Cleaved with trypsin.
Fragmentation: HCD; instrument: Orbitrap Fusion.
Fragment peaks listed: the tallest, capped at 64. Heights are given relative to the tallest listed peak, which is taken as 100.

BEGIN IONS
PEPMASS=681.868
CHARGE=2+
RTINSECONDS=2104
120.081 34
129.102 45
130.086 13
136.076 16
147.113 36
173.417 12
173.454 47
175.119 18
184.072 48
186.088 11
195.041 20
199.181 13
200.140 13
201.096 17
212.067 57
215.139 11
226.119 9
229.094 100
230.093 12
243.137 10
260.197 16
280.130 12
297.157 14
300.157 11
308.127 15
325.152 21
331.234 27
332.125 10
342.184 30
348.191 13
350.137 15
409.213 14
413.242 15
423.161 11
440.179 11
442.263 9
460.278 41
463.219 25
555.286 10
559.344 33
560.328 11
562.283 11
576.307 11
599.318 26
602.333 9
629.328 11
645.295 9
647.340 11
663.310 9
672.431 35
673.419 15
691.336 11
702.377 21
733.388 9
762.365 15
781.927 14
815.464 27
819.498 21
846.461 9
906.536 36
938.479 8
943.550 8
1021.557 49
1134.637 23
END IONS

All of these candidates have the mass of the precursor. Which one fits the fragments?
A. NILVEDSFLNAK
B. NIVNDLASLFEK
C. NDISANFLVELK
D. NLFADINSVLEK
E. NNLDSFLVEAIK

E: NNLDSFLVEAIK. b and y ions matched to peaks: 1 for A, 1 for B, 2 for C, 1 for D and 11 for E.

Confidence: firm
Assigned peaks:
ion	m/z
F immonium	120.081
y1-H2O	129.102
y1-NH3	130.086
y1	147.113
a2	201.096
b2-NH3	212.067
b2	229.094
y2	260.197
int. VEA	300.157
b3-NH3	325.152
y3	331.234
int. DSF-H2O	332.125
int. SFL	348.191
int. DSF	350.137
int. LVEA	413.242
b4-NH3	440.179
y4-H2O	442.263
y4	460.278
int. LDSF	463.219
y5	559.344
y6	672.431
y7	819.498
y8	906.536
y9	1021.557
y10	1134.637